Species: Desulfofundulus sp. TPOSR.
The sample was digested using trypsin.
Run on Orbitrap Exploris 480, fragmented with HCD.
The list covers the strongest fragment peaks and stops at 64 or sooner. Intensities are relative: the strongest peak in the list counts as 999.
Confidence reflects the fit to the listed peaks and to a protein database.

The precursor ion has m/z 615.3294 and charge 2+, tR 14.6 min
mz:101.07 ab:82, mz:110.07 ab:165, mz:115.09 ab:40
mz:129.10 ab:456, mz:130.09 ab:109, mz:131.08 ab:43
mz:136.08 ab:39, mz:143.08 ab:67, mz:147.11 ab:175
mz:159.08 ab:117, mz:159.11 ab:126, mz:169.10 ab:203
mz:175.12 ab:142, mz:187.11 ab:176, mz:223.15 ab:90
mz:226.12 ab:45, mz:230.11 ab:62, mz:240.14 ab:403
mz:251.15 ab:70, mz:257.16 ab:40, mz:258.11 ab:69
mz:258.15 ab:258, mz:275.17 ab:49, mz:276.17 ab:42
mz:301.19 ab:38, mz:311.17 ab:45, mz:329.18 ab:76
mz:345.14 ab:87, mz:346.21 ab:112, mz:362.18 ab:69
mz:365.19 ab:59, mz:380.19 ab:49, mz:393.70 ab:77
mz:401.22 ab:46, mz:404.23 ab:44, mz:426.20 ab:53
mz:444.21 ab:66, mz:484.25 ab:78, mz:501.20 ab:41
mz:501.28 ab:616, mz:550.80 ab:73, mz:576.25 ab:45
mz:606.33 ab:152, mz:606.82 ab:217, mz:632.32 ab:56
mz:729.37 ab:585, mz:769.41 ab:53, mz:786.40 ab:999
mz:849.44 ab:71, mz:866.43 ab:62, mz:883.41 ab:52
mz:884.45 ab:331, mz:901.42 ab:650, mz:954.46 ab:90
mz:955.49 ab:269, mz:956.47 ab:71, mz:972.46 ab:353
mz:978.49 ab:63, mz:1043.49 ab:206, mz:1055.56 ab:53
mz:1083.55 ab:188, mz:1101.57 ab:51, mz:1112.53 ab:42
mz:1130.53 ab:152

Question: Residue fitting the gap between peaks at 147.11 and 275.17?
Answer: Peak-to-peak difference 128.06; matches glutamine (Q), residue mass 128.06.

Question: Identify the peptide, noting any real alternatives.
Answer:
1. EAGRLLEDAQK | 99%

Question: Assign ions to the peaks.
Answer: 147.11 y1, 275.17 y2, 346.21 y3, 550.80 y10++, 258.11 b3, 884.45 b8, 955.49 b9, 1083.55 b10, 129.10 y1-H2O, 130.09 y1-NH3, 257.16 y2-H2O, 258.15 y2-NH3, 329.18 y3-NH3, 444.21 y4-NH3, 230.11 a3, 606.33 parent-H2O++, 606.82 parent-NH3++, 101.07 immonium Q

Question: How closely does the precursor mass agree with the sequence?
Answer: The calculated m/z equals 615.3279; accordingly, the error equals +2.5 ppm.

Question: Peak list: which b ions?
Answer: b3, b8, b9 and b10.